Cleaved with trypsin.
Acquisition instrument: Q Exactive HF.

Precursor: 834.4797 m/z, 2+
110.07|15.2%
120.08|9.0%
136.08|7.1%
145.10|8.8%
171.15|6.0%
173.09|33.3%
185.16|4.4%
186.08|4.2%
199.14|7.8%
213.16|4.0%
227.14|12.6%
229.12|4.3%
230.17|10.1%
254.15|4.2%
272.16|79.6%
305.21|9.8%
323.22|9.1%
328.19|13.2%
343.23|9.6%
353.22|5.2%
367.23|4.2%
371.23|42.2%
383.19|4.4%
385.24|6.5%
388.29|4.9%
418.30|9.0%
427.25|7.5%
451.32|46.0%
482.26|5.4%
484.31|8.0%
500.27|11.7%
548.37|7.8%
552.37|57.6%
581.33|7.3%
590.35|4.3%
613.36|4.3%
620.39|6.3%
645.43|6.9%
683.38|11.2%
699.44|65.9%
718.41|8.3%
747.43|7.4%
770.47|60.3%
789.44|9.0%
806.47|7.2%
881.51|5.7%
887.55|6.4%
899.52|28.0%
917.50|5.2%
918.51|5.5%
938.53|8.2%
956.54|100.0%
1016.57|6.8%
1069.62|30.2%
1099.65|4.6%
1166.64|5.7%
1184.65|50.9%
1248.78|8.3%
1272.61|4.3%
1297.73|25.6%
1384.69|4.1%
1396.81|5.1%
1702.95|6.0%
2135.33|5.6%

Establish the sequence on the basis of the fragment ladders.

The 2+ precursor ion, m/z 834.4797, has neutral mass 1666.945 Da.

The y ladder begins at 19.018 (water plus a proton) and is read from the C-terminus:
y1 451.32: +432.30 = K(+304.21)
y2 552.37: +101.05 = T
y3 699.44: +147.07 = F
y4 770.47: +71.03 = A
y5 899.52: +129.05 = E
y6 956.54: +57.02 = G
y7 1069.62: +113.08 = L/I
y8 1184.65: +115.03 = D
y9 1297.73: +113.08 = L/I
y10 1396.81: +99.08 = V
Subtract the last y ion from the whole peptide (MH+): 271.14 = possibly D + R (order not shown)

The b ions, taken from the N-terminus, build up from a proton (1.007):
b2 173.09: +172.08 = possibly A + T (order not shown)
b3 272.16: +99.07 = V
b4 371.23: +99.07 = V
b5 484.31: +113.08 = L/I

That gives {172.08}VVLDLGEAFTK(tmtpro); these steps do not settle the rest. I and L are not distinguished.

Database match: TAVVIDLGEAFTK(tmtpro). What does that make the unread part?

172.08: TA, 172.085 by calculation
Whole peptide: calculated 1666.947 Da, measured 1666.945.

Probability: 0.99
Peak labels: [(451.32, "y(1) +K(tmtpro)"), (552.37, "y(2) +T"), (699.44, "y(3) +F"), (770.47, "y(4) +A"), (899.52, "y(5) +E"), (956.54, "y(6) +G"), (1069.62, "y(7) +L"), (1184.65, "y(8) +D"), (1297.73, "y(9) +I"), (1396.81, "y(10) +V"), (173.09, "b(2) +TA"), (272.16, "b(3) +V"), (371.23, "b(4) +V"), (484.31, "b(5) +I"), (881.51, "y(5)-H2O"), (938.53, "y(6)-H2O"), (1166.64, "y(8)-H2O"), (254.15, "b(3)-H2O"), (353.22, "b(4)-H2O"), (581.33, "b(6)-H2O"), (145.10, "a(2)"), (343.23, "a(4)"), (171.15, "internal-VV-CO"), (185.16, "internal-VI-CO"), (199.14, "internal-VV"), (213.16, "internal-VI"), (229.12, "internal-ID"), (328.19, "internal-VID"), (427.25, "internal-VVID"), (120.08, "imm. F"), (305.21, "whole tag")]